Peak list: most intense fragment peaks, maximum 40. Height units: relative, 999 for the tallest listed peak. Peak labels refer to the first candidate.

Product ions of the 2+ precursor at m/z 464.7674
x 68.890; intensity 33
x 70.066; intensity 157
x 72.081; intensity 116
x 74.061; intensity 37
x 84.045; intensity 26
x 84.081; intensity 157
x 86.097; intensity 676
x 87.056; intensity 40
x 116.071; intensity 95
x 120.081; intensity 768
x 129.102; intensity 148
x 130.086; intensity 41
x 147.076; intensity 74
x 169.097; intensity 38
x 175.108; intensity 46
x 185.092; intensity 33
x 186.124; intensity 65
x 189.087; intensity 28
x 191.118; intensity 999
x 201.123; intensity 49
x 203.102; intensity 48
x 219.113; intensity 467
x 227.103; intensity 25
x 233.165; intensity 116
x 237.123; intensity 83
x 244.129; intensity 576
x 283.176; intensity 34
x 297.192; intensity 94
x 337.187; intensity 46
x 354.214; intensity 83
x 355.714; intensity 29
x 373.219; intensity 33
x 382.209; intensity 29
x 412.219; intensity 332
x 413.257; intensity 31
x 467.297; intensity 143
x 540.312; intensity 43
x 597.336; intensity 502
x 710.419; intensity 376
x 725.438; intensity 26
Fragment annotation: 147.076 y1 +Q, 244.129 y2 +P, 412.219 y4 +PA, 540.312 y5 +K, 597.336 y6 +G, 710.419 y7 +I, 355.714 y7²⁺, 219.113 b2 +AF, 227.103 y2-NH3, 191.118 a2, 169.097 internal PA, 186.124 internal GK, 283.176 internal GKP, 297.192 internal KPA, 354.214 internal GKPA, 70.066 imm(P), 84.045 imm(Q-NH3), 84.081 imm(K-NH3), 86.097 imm(L/I), 120.081 imm(F)
Candidates, best first:
1. AFIGKPAPQ (0.99)
Mods: none
Monoisotopic mass: 927.5178 Da
Organism: Caenorhabditis elegans
Measured neutral mass: 927.520 Da
Specificity: one end was not made by the enzyme

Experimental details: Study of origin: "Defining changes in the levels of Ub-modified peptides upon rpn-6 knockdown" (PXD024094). Sample origin: Caenorhabditis elegans. Sample details: material: whole worms; genotype: wild type; time: day 5 of adulthood; extract: diGly (K-ε-GG) peptide enrichment; treatment: vector RNAi (control). The proteins had been digested by trypsin. MS2 spectra: HCD, acquired on Q Exactive HF.